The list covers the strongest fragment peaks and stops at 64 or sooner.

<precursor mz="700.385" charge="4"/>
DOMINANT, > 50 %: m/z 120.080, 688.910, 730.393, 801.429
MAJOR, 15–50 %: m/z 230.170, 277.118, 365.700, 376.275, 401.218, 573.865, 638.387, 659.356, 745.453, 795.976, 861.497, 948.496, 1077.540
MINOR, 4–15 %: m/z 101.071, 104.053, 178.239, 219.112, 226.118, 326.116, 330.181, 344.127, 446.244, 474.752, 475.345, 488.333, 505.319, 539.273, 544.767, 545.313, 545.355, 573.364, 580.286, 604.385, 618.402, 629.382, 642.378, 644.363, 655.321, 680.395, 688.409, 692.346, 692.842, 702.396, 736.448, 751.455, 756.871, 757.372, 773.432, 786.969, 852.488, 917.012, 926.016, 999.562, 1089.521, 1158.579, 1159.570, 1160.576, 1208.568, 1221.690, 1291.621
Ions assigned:
376.275,y1
505.319,y2
618.402,y3
488.333,y4++
545.355,y5++
573.865,y6++
638.387,y7++
688.910,y8++
745.453,y9++
795.976,y10++
861.497,y11++
926.016,y12++
446.244,b2
545.313,b3
659.356,b4
730.393,b5
801.429,b6
948.496,b7
1077.540,b8
629.382,y7-H2O++
680.395,y8-NH3++
736.448,y9-H2O++
786.969,y10-H2O++
852.488,y11-H2O++
917.012,y12-H2O++
1291.621,b10-H2O
702.396,a5
773.432,a6
219.112,int(AF)
277.118,int(FE)
104.053,immonium M
120.080,immonium F
230.170,tag ion
Best match: (tmt)-ESVNAAFEMTLTEGNK(tmt)LEK(tmt) [99%]
PTMs: a TMT 6/10/11-plex tag on the N-terminus, a TMT 6/10/11-plex tag on K16 and a TMT 6/10/11-plex tag on K19
Chemical formula: C114[13C]12H207N26[15N]3O39S
Calculated monoisotopic mass: 2797.5140 Da
Intensity explained: 78%
Cleavages seen: 17 of 18
Source protein: Enoyl-CoA hydratase, mitochondrial (A0ABI7X9J1)

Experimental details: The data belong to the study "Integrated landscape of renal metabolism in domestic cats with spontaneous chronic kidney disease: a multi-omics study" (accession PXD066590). The biological source of the sample is Felis catus. Sample details: material: kidney medulla. The proteins had been digested by trypsin. Mass spectrometer: Orbitrap Fusion Lumos.